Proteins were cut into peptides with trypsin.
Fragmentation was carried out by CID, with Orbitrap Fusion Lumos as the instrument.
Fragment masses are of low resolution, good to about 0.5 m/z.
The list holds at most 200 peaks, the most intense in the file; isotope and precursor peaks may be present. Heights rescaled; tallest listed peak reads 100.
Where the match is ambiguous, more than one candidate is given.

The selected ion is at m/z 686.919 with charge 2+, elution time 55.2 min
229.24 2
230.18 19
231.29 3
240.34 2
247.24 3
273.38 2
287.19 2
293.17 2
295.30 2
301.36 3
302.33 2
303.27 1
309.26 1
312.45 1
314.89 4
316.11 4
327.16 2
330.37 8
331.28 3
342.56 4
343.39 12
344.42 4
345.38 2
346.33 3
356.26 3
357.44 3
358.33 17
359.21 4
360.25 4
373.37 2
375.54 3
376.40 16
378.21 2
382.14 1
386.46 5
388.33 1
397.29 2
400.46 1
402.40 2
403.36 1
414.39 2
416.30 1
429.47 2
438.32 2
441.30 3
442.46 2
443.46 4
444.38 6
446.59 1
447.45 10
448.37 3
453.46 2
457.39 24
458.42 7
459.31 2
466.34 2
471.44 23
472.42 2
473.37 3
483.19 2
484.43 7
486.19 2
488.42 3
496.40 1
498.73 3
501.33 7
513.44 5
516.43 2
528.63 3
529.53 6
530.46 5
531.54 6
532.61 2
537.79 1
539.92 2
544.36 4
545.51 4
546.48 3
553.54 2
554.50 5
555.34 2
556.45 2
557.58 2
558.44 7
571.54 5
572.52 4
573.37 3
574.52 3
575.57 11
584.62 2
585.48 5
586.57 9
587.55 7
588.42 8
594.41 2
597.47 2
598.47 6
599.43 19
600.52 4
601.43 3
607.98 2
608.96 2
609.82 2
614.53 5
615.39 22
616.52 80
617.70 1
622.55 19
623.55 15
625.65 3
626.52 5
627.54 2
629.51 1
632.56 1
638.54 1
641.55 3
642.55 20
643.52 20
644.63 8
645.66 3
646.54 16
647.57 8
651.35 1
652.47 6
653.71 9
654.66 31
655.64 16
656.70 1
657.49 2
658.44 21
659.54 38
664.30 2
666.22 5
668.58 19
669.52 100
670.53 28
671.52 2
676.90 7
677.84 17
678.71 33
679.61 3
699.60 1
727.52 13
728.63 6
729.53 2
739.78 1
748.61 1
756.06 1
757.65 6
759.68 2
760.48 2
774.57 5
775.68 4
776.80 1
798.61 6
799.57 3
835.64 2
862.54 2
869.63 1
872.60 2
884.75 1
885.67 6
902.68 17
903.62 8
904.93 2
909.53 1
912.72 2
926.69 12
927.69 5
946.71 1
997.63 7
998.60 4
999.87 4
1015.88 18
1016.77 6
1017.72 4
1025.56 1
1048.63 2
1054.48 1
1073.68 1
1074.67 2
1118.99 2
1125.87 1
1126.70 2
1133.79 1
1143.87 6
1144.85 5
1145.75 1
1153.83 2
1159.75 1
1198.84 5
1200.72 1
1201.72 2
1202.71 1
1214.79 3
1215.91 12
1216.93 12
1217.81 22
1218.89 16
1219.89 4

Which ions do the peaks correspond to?
330.37: a1 | 358.33: b1 | 359.21: b1+i | 376.40: y1 | 443.46: a2 | 447.45: y2 | 448.37: y2+i | 453.46: b2-18 | 471.44: b2 | 472.42: b2+i | 558.44: y3-17 | 571.54: a3 | 575.57: y3 | 599.43: b3 | 600.52: b3+i | 646.54: y4 | 647.57: y4+i | 677.84: parent-18^2 | 727.52: b4 | 728.63: b4+i | 774.57: y5 | 798.61: b5 | 799.57: b5+i | 902.68: y6 | 903.62: y6+i | 926.69: b6 | 927.69: b6+i | 997.63: b7

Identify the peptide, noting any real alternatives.
[TMT6plex]-QLQQAQAK[TMT6plex] 99%

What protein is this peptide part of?
Zinc protease protein (Synpcc7942_0376, Q31RB1), residues 127 to 134; number of other genes with the same peptide: 1.

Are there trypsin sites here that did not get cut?
Missed cleavages: none.

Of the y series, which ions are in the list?
y1, y2, y3, y4, y5 and y6.

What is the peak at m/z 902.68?
What appears at m/z 902.68 is y6, namely the last 6 residues (QQAQAK), charge 1+.